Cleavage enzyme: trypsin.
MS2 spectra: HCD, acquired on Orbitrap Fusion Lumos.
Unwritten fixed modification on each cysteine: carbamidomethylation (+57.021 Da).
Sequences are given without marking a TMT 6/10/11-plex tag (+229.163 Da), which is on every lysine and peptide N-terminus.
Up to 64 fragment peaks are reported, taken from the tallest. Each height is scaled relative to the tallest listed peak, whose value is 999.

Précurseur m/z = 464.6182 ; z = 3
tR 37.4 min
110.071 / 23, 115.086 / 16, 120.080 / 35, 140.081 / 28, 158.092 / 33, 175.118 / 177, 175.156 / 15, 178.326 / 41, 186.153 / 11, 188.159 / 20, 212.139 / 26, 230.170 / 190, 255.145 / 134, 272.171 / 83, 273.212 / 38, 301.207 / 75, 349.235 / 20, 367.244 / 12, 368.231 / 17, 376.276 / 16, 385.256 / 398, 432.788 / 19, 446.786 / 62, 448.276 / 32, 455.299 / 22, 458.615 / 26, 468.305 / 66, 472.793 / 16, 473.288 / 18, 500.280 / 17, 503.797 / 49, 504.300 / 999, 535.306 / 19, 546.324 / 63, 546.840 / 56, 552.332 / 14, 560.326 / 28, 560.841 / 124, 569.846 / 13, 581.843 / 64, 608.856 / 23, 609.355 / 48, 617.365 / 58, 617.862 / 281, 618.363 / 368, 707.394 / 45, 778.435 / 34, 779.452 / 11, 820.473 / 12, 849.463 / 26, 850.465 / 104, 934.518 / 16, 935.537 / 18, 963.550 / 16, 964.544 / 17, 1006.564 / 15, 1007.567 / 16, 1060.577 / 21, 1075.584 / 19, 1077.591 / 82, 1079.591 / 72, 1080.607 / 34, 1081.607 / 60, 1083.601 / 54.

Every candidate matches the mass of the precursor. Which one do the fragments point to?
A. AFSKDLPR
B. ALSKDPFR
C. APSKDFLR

Candidate A, AFSKDLPR.

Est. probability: 0.99
Explained peaks:
* 175.118 = y1+
* 272.171 = y2+
* 385.256 = y3+
* 500.280 = y4+
* 472.793 = y6++
* 546.324 = y7++
* 301.207 = b1+
* 448.276 = b2+
* 535.306 = b3+
* 446.786 = b4++
* 504.300 = b5++
* 560.841 = b6++
* 158.092 = y1-NH3+
* 255.145 = y2-NH3+
* 367.244 = y3-H2O+
* 368.231 = y3-NH3+
* 552.332 = b6-NH3++
* 273.212 = a1+
* 458.615 = prec-H2O+++
* 560.326 = internal-SKD
* 707.394 = internal-FSKD
* 120.080 = imm F
* 230.170 = cleaved tag